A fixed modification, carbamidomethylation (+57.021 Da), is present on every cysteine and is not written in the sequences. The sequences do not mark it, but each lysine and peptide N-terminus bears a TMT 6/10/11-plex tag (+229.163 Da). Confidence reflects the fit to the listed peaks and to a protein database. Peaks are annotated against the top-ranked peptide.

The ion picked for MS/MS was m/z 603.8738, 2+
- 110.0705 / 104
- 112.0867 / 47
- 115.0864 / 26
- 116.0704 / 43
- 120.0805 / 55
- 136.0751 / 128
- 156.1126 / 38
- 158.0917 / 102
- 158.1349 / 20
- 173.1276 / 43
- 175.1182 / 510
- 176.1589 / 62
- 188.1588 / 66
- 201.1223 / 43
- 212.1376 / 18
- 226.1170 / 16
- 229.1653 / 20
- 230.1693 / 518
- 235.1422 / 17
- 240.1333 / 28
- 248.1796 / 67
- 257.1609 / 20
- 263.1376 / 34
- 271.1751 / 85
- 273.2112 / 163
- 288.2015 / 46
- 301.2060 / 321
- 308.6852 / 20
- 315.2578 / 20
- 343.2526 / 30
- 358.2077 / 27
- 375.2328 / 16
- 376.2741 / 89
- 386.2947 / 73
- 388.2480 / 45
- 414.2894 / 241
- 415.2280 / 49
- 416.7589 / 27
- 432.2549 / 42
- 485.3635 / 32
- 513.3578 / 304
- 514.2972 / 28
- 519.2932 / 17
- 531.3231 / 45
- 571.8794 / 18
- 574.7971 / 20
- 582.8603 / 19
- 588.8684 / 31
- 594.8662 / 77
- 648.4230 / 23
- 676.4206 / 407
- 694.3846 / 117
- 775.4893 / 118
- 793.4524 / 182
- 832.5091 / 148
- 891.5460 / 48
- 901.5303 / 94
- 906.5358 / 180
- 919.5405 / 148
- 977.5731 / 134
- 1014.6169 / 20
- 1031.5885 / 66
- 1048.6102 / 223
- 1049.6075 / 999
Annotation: [(230.1693, "cleaved tag"), (175.1182, "y1"), (676.4206, "b4"), (301.2060, "b1"), (513.3578, "b3"), (414.2894, "b2"), (793.4524, "y7"), (906.5358, "y8"), (273.2112, "a1"), (919.5405, "b7"), (832.5091, "b6"), (136.0751, "Imm-Y"), (775.4893, "b5"), (694.3846, "y6"), (158.0917, "y1-NH3"), (901.5303, "b7-H2O"), (271.1751, "y2-NH3"), (594.8662, "parent-H2O^2"), (386.2947, "a2"), (415.2280, "y4-NH3"), (891.5460, "a7"), (112.0867, "Imm-R-NH3"), (288.2015, "y2"), (531.3231, "y5"), (201.1223, "SI internal"), (173.1276, "SI-CO internal"), (432.2549, "y4"), (263.1376, "VY internal"), (485.3635, "a3"), (514.2972, "y5-NH3"), (358.2077, "y3-NH3"), (648.4230, "a4"), (1014.6169, "b8-H2O"), (257.1609, "y5-H2O^2"), (235.1422, "VY-CO internal"), (375.2328, "y3")]
What it could be:
  AIVYVGSIR, 0.99
Chemical formula: C53[13C]4H96N13[15N]O14
Monoisotopic mass: 1205.7335 Da
Mass error: -0.4 ppm
Intensity explained: 66%
Bond coverage: 8 of 8
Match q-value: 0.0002
Precursor neutral mass: 1205.733 Da

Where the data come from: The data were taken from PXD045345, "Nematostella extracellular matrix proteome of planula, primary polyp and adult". Species: Nematostella vectensis. Recorded for this sample: material: decellularized mesoglea (extracellular matrix). The sample was digested using trypsin. Instrument | Q Exactive.